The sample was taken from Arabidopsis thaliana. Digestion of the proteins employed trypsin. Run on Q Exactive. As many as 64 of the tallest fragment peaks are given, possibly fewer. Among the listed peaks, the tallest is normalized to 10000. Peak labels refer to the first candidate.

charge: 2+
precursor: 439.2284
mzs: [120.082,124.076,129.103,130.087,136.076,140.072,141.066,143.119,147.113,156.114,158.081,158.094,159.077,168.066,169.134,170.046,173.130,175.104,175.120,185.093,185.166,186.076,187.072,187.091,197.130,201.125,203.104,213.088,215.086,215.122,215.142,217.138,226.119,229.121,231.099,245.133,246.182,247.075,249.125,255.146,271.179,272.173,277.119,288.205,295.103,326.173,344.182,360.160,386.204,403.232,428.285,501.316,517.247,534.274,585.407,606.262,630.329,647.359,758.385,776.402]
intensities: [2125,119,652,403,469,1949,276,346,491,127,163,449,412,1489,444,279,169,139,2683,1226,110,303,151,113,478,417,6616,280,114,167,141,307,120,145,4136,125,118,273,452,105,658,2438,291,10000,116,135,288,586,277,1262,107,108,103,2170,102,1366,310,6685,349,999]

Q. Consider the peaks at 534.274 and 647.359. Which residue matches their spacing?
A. The two peaks differ by 113.085; this matches leucine or isoleucine (L/I), residue mass 113.084.

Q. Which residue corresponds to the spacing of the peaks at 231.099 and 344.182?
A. The distance between the peaks is 113.083, which fits the residue mass of leucine or isoleucine (L/I), 113.084.

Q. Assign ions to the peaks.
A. 175.120: y1, 288.205: y2, 403.232: y3, 534.274: y4, 647.359: y5, 776.402: y6, 231.099: b2, 344.182: b3, 158.094: y1-NH3, 271.179: y2-NH3, 386.204: y3-NH3, 517.247: y4-NH3, 630.329: y5-NH3, 758.385: y6-H2O, 213.088: b2-H2O, 326.173: b3-H2O, 203.104: a2, 201.125: internal DL-CO, 217.138: internal LM-CO, 229.121: internal DL, 245.133: internal LM, 247.075: internal MD, 360.160: internal LMD

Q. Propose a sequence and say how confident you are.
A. {"TELMDLR": 0.99}